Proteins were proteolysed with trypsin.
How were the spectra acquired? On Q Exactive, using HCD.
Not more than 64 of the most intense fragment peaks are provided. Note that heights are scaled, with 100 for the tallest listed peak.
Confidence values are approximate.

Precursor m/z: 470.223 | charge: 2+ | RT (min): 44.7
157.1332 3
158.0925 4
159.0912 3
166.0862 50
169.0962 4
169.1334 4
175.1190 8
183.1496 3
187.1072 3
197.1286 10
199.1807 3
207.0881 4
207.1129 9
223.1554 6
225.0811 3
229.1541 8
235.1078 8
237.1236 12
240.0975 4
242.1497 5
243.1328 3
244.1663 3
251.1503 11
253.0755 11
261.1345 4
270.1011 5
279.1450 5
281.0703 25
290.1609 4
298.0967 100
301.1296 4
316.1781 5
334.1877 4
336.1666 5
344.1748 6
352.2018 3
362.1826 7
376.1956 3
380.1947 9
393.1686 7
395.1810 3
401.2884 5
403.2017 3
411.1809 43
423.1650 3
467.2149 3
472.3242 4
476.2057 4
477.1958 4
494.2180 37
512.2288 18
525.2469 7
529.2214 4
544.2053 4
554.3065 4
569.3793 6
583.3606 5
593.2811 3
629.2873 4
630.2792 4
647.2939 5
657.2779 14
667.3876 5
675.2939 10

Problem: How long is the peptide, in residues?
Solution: 7 residues in total.

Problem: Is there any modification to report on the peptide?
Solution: Yes. Reportable: carbamidomethylation on C1.

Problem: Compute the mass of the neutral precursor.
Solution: 938.431 Da, from (m/z − 1.00728) × 2.

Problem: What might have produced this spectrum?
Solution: C(cam)HLTYVF (good)

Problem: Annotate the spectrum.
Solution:
mz,ion
166.0862,y1
298.0967,b2
411.1809,b3
512.2288,b4
675.2939,b5
393.1686,b3-H2O
494.2180,b4-H2O
657.2779,b5-H2O
270.1011,a2
647.2939,a5
223.1554,int(HL-CO)
251.1503,int(HL)

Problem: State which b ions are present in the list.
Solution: b2, b3, b4 and b5.

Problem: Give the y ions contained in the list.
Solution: y1.